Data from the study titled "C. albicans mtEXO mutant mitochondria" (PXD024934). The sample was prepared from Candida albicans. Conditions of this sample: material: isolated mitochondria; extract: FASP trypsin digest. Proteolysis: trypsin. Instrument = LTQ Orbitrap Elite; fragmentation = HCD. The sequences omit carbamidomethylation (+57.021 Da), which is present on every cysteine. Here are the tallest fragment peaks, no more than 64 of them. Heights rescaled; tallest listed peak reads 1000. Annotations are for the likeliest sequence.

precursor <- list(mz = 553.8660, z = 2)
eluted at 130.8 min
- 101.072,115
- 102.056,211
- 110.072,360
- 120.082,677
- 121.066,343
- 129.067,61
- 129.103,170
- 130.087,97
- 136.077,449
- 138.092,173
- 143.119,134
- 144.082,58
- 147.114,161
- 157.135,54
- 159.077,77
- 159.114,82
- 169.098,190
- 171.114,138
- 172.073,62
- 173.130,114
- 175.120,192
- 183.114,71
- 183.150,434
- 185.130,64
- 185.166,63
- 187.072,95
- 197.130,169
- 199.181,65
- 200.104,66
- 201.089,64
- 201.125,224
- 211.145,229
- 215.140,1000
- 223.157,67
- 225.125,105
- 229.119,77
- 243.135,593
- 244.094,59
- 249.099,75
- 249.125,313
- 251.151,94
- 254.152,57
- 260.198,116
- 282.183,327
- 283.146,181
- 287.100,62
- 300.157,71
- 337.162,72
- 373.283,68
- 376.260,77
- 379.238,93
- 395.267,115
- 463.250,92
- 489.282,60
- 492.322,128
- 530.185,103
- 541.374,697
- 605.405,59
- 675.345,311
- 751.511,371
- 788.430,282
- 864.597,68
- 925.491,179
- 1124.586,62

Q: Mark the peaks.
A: 102.06 a1 | 129.10 y1-H2O | 130.09 y1-NH3 | 147.11 y1 | 215.14 a2 | 225.13 b2-H2O | 243.14 b2 | 260.20 y2 | 282.18 int IPA | 373.28 y3 | 376.26 y7 2+ | 379.24 int PIPA | 395.27 int IPAI | 492.32 int PIPAI | 541.37 y5 | 605.41 int PIPAIL | 751.51 y7 | 864.60 y8

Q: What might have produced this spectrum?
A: EILPIPAILK (0.99)
Probable co-eluting peptide: NGDQDLVLEVAQHLGENTVR, 4+, precursor 552.53. Ions: 172.07 b2 | 175.12 y1 | 287.10 b3 | 489.28 y4 | 530.19 b5 | 675.35 y6 | 788.43 y7 | 925.49 y8 | 1124.59 y10